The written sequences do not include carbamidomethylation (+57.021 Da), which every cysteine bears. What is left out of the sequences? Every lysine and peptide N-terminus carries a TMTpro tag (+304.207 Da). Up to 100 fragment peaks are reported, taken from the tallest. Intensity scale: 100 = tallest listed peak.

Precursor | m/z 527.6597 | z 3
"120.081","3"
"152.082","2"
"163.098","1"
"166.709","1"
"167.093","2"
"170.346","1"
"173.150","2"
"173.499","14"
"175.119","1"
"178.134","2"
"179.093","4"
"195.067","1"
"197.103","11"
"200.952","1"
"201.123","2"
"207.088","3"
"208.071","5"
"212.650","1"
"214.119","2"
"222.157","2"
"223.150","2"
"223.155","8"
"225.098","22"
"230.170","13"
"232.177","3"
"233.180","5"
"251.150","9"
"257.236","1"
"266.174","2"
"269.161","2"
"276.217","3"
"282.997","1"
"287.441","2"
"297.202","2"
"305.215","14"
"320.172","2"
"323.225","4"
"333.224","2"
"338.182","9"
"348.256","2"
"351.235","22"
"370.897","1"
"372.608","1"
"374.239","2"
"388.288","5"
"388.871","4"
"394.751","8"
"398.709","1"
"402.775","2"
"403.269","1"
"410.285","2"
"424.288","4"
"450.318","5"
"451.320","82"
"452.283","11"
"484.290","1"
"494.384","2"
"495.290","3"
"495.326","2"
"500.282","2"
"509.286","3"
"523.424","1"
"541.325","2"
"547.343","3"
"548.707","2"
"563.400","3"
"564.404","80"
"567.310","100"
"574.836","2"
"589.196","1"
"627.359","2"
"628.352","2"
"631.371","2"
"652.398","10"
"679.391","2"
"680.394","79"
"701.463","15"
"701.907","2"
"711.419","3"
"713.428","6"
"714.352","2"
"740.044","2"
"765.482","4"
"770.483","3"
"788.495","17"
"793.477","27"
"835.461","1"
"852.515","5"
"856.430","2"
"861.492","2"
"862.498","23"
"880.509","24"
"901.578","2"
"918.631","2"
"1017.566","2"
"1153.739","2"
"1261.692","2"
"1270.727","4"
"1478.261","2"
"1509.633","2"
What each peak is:
* 451.320 = y1
* 564.404 = y2
* 701.463 = y3
* 351.235 = y3²⁺
* 788.495 = y4
* 394.751 = y4²⁺
* 901.578 = y5
* 452.283 = b1
* 567.310 = b2
* 680.394 = b3
* 793.477 = b4
* 880.509 = b5
* 1017.566 = b6
* 509.286 = b6²⁺
* 770.483 = y4-H2O
* 862.498 = b5-H2O
* 500.282 = b6-H2O²⁺
* 424.288 = a1
* 652.398 = a3
* 765.482 = a4
* 852.515 = a5
* 197.103 = int. SH-CO
* 201.123 = int. IS
* 207.088 = int. SH-H2O
* 223.155 = int. HL-CO
* 225.098 = int. SH
* 251.150 = int. HL
* 320.172 = int. ISH-H2O
* 338.182 = int. ISH
* 120.081 = imm. F
* 305.215 = tag ion
Leading candidate: FDLISHLK
Assignment confidence: firm, 99%
Mods: only the fixed ones
Formula: C62[13C]14H123N13[15N]4O18
Matched intensity: 78%
Protein's organism: Rattus norvegicus

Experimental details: This one is from Rattus norvegicus. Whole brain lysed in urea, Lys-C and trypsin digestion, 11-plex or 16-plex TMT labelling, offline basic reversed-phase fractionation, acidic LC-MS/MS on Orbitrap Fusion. Peptides were produced with trypsin as the protease. For these measurements the instrument was Orbitrap Fusion and fragmentation was done by HCD.